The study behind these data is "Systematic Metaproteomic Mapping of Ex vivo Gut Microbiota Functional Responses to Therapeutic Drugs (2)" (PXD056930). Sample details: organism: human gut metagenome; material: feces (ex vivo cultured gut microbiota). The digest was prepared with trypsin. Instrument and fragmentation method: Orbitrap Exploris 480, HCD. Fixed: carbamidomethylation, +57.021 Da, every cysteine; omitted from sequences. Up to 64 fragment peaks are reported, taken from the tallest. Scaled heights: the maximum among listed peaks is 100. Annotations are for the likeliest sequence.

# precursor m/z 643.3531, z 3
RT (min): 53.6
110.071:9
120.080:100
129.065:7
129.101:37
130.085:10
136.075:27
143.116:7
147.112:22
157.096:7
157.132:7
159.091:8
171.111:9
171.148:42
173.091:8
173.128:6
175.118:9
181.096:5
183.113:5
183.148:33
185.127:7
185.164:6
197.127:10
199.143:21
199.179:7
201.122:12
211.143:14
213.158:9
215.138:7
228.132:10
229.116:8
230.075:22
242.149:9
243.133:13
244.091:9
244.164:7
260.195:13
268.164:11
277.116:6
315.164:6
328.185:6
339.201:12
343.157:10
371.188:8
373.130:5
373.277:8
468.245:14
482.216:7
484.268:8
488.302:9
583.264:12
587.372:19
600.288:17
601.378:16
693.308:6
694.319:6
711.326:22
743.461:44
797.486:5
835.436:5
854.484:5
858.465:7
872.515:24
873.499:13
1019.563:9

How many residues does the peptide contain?
18 amino acid residues.

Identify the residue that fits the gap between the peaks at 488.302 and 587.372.
The spacing of 99.070 matches valine (V), whose residue mass is 99.068.

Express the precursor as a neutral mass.
(m/z − 1.00728) × 3 = 1927.037 Da.

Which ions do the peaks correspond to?
y1 147.112, y2 260.195, y3 373.277, y4 488.302, y5 587.372, y7 743.461, y9 1019.563, b2 199.143, y1-H2O 129.101, y1-NH3 130.085, y8-H2O 854.484, a2 171.148, int IGA 242.149, int PIG 268.164, int VDL 328.185, int PIGA 339.201, int IGAE 371.188, int EDQ 373.130, int PIGAE 468.245, int PIGAED 583.264, imm F 120.080

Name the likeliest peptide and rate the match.
VVPIGAEDQFEGVVDLIK
Reliability: firm

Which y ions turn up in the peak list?
y1, y2, y3, y4, y5, y7 and y9.